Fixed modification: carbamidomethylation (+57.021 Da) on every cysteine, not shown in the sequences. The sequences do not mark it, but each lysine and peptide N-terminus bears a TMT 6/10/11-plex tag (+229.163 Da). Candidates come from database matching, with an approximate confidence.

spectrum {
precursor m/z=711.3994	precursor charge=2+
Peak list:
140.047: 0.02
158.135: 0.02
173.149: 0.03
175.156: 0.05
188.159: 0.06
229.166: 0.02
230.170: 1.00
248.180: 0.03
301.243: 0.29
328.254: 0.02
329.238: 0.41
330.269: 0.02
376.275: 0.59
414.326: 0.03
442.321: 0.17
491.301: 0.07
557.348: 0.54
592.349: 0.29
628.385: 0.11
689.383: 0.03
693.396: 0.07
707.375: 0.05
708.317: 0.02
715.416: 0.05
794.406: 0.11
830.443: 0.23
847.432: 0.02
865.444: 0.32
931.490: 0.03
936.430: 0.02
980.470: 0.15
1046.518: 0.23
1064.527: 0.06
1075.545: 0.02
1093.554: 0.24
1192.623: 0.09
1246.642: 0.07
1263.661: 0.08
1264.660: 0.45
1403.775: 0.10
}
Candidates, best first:
#1 VLDASDTDK, confident, 99%
PTMs: only the fixed ones
Calculated monoisotopic mass: 1420.7815 Da
Matched intensity: 80%
Cleavages seen: 8 of 8
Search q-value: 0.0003
Source protein: Integrin alpha-2 domain-containing protein (NEMVEDRAFT_v1g238305, A7RHH6)
Taxon: Nematostella vectensis
Measured neutral mass: 1420.784 Da
Peak labels: 230.17 cleaved tag; 301.24 a1; 329.24 b1; 376.28 y1; 414.33 a2; 442.32 b2; 491.30 y2; 557.35 b3; 592.35 y3; 628.39 b4; 707.38 y4; 715.42 b5; 794.41 y5; 830.44 b6; 847.43 y6-H2O; 865.44 y6; 931.49 b7; 980.47 y7; 1046.52 b8; 1075.55 y8-H2O; 1093.55 y8

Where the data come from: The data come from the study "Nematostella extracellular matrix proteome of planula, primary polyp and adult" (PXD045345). Species: Nematostella vectensis. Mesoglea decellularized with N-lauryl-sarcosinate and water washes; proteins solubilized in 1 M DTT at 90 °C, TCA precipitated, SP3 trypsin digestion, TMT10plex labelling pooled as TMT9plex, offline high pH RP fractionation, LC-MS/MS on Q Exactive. Sample details: material: decellularized mesoglea (extracellular matrix). Digested with trypsin. What were the spectra measured on? Q Exactive.